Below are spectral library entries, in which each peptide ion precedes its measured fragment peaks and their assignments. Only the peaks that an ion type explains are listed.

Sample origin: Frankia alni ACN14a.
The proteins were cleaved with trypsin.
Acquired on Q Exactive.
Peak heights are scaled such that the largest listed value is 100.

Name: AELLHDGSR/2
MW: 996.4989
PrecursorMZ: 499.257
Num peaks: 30
86.097 57 immonium L/I
102.055 10 immonium E
110.072 34 immonium H
112.087 4 immonium R-NH3
158.092 5 y1-NH3+
173.092 41 a2+
175.119 17 y1+
199.181 12 int LL-CO
201.087 100 b2+
215.138 4 int EL-CO
227.174 4 int LL
243.132 4 int EL
251.149 6 int LH
253.093 10 int HD
286.133 81 y5++
314.171 47 b3+
319.173 59 y3+
342.674 36 y6++
364.233 2 int LLH
366.177 2 int LHD
399.216 28 y7++
434.199 40 y4+
454.734 15 y8-H2O++
463.742 8 y8++
490.248 2 precursor-H2O++
553.251 2 y5-H2O+
554.236 4 y5-NH3+
571.258 87 y5+
684.343 51 y6+
797.425 27 y7+
Confidence in the match: 99%